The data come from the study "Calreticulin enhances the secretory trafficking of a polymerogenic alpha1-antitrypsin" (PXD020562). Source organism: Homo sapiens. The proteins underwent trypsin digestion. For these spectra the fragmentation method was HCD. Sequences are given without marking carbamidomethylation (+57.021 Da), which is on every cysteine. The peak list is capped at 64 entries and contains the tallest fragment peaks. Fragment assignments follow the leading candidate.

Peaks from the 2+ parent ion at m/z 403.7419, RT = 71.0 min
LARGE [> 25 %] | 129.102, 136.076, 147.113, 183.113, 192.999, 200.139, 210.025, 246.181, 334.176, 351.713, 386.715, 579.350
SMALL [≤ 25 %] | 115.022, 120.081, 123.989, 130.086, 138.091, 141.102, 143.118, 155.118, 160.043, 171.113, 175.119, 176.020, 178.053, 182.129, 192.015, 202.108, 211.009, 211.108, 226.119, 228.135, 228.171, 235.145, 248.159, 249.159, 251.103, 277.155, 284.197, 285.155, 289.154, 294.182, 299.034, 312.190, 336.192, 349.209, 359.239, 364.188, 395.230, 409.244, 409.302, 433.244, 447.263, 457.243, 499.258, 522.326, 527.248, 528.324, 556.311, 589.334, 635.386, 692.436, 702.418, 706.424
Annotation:
mz,ion
147.113,y1
246.181,y2
409.244,y3
522.326,y4
579.350,y5
692.436,y6
228.135,b2
285.155,b3
129.102,y1-H2O
130.086,y1-NH3
228.171,y2-H2O
211.108,b2-NH3
200.139,a2
395.230,precursor-NH3^2+
143.118,int LG-CO
171.113,int LG
249.159,int LY-CO
277.155,int LY
284.197,int LGL
334.176,int GLY
433.244,int GLYV
447.263,int LGLY
136.076,Imm-Y
Best match: NLGLYVK [very high]
PTMs: none
Formula: C38H63N9O10
Theoretical neutral mass: 805.4698 Da
Error: -0.7 ppm
Intensity explained: 57%
Species: Homo sapiens
Precursor neutral mass: 805.469 Da